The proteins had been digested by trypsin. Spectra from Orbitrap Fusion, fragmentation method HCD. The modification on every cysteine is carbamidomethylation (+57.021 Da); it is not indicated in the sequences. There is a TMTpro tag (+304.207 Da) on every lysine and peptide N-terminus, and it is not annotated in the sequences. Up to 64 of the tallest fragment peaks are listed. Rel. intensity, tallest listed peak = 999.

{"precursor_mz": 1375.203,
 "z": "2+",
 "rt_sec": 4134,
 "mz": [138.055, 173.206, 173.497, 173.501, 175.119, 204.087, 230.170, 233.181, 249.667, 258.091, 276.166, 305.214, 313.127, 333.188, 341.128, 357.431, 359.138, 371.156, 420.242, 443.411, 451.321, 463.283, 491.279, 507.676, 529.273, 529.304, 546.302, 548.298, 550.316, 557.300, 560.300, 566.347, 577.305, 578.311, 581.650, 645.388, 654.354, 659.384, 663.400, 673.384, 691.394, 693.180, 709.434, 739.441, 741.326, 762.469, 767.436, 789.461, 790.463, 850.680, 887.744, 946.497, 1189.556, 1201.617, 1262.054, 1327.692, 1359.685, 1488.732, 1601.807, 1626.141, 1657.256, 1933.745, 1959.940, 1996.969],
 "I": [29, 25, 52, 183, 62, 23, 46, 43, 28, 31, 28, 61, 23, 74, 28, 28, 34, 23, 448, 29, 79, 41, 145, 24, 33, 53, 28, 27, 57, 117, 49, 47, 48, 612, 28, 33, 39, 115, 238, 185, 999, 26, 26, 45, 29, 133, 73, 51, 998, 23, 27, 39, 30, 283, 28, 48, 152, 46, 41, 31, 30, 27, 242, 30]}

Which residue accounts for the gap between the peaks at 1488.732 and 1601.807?
The gap equals 113.075 and corresponds to leucine or isoleucine (L/I), which has a residue mass of 113.084.

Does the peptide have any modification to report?
No, there is none to report.

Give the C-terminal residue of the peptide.
Arginine (R)

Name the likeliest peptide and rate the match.
DASLVPCTLEGTPGTSAELNVGTR (prob. 0.99)

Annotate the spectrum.
691.39 = b4 | 790.46 = b5 | 578.31 = b3 | 420.24 = b1 | 1201.62 = y12 | 1959.94 = y19 | 663.40 = a4 | 673.38 = b4-H2O | 1359.69 = y14 | 491.28 = b2 | 762.47 = a5 | 659.38 = y6 | 333.19 = y3 | 175.12 = y1 | 305.21 = whole tag | 550.32 = a3 | 560.30 = b3-H2O | 1488.73 = y15 | 463.28 = a2 | 1601.81 = y16 | 946.50 = y9 | 359.14 = internal PCT | 529.27 = y5-NH3 | 258.09 = internal PC | 276.17 = y2 | 546.30 = y5 | 341.13 = internal PCT-H2O